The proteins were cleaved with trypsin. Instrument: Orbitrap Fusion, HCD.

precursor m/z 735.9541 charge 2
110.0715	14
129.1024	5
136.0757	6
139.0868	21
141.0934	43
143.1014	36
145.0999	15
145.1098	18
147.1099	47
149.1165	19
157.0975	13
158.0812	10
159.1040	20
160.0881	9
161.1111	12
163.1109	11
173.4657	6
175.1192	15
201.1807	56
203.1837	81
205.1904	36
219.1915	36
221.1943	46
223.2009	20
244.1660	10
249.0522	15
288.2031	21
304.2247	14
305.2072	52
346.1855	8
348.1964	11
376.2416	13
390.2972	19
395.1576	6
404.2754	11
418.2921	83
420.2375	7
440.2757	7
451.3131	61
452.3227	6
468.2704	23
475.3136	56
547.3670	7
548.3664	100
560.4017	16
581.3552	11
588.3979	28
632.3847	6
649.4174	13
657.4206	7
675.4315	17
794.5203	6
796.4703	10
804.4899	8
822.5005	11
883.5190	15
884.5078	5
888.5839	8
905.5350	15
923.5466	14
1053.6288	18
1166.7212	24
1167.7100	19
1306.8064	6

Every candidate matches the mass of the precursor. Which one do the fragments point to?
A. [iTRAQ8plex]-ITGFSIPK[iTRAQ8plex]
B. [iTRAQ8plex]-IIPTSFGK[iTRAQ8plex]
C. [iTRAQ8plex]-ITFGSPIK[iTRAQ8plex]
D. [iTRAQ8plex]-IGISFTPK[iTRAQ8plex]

D, sequence [iTRAQ8plex]-IGISFTPK[iTRAQ8plex]. Matched b and y ion counts: 5 for A, 3 for B, 3 for C and 11 for D.

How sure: 99%
Labelled peaks: 390.30 is a1+, 418.29 is b1+, 451.31 is y1+, 475.31 is b2+, 548.37 is y2+, 560.40 is a3+, 588.40 is b3+, 632.38 is y3-NH3+, 649.42 is y3+, 657.42 is b4-H2O+, 675.43 is b4+, 804.49 is b5-H2O+, 822.50 is b5+, 883.52 is y5+, 905.54 is b6-H2O+, 923.55 is b6+, 1053.63 is y7+